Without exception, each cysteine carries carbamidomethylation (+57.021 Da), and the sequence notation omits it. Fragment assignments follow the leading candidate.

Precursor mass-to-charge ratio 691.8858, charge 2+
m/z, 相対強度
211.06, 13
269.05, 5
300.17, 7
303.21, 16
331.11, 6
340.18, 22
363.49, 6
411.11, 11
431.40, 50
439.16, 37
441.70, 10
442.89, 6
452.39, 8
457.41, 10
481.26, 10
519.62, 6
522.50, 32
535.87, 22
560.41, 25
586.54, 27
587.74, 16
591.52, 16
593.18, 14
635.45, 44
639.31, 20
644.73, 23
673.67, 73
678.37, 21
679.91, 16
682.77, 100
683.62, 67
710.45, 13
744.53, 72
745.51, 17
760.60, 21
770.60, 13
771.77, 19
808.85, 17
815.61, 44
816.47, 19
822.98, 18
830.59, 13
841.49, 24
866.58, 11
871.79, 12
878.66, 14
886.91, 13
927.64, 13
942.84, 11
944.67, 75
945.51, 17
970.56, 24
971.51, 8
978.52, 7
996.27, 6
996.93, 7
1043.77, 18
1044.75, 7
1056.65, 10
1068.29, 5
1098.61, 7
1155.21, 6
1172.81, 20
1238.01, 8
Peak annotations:
y2	303.21
y3	431.40
y4	560.41
y5	673.67
y6	744.53
y7	815.61
y8	944.67
y9	1043.77
y9^2	522.50
y10	1172.81
b2	211.06
b3	340.18
b4	439.16
b6	639.31
b7	710.45
y8-NH3	927.64
prec-H2O^2	682.77
y6+i	745.51
y7+i	816.47
y8+i	945.51
y9+i	1044.75
Hits:
- [Delta:H(2)C(2)]-LAEVEAALEKQR	low, 60%
- something unlisted	low, 40%
Precursor neutral mass: 1381.757 Da

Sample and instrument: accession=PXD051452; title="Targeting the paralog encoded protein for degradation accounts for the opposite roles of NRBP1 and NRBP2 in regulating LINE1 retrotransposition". Sample source (organism): Homo sapiens. The study asks how the paralogous pseudokinases NRBP1 and NRBP2 regulate LINE1 retrotransposition. Endogenous NRBP1/2 was immunoprecipitated from MCF-7 cells with an antibody recognising both proteins and compared with a normal rabbit IgG control, in three replicates, to define the interactome. CHAPS lysis, anti-NRBP1/2 or IgG immunoprecipitation on Protein G Dynabeads, 4–12% Bis-Tris gel, in-gel trypsin digestion; nanoLC C18 on LTQ Orbitrap XL (TOP5) or Orbitrap Elite (TOP25), data-dependent acquisition. Conditions of this sample: strain: MCF-7; material: cells; extract: immunoprecipitate, in-gel trypsin digest. Proteins were subjected to digestion with trypsin. Fragment tolerance: 0.5 m/z.